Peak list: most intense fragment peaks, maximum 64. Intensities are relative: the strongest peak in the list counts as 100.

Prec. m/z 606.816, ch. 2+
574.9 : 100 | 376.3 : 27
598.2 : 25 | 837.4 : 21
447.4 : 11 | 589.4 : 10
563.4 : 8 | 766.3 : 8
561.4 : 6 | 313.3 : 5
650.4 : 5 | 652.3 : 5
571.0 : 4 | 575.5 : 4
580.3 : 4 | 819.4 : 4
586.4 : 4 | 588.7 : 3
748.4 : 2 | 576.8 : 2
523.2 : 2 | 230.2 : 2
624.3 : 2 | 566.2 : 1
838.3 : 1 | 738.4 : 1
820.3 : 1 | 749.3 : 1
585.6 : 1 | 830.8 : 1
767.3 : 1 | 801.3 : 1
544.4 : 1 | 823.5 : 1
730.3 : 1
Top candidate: (+229.16)-AFDM(+15.99)ISQR
Match confidence: very likely
Calculated mass: 1211.6171 Da
Intensity explained: 15%
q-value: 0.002
Measured neutral mass: 1211.617 Da
Residues the ladder does not order: A1-D3, M4-R8
Fragment matches:
y5	650.4
b3	563.4
y6-NH3	748.4
precursor-H2O++	598.2
y6-NH3 iso1	749.3

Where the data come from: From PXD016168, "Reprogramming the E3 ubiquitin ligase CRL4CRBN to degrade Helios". The sample was taken from Homo sapiens. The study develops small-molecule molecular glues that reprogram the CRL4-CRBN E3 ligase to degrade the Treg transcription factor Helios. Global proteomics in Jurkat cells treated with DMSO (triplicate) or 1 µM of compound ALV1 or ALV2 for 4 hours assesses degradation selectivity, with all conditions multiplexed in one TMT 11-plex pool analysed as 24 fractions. The sample: run type: fraction series; strain: Jurkat; material: cells; health: T-cell acute lymphoblastic leukemia cell line; time: 4 hours; tmt channels: vehicle (DMSO) x3, ALV1 1 µM, ALV2 1 µM; fraction: 19. Proteolytic enzyme: trypsin. Which instrument and fragmentation? Orbitrap Fusion Lumos and CID. Fragment tolerance: 0.5 m/z.